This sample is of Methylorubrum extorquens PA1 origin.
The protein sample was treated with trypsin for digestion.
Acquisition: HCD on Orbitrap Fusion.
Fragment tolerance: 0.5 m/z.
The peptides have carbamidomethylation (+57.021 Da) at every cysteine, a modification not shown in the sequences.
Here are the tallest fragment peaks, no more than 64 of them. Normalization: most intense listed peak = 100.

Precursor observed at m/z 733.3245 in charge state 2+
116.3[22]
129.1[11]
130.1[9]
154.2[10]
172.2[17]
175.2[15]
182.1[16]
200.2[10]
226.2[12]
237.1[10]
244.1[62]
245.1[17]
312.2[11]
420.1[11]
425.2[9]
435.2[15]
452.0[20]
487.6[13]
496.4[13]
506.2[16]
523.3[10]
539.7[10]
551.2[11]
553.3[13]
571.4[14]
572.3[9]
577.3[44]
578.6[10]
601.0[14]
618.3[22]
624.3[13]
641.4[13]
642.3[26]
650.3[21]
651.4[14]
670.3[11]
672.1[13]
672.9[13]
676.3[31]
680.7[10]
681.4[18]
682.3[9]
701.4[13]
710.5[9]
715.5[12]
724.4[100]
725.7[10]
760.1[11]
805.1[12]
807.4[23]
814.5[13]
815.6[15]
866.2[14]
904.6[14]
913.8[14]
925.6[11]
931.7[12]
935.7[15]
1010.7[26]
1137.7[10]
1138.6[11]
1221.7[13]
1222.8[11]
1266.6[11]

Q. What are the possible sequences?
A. QAESDQMVAAMER (confidence 99%)

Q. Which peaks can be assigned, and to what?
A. {"172.2": "a2", "175.2": "y1", "182.1": "b2-18", "200.2": "b2", "312.2": "b3-17", "435.2": "y3", "506.2": "y4", "577.3": "y5", "642.3": "b6-17", "676.3": "y6", "724.4": "p-18^2+", "807.4": "y7", "1137.7": "y10", "1266.6": "y11"}

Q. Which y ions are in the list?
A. y1, y3, y4, y5, y6, y7, y10 and y11.

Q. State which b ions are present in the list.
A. b2.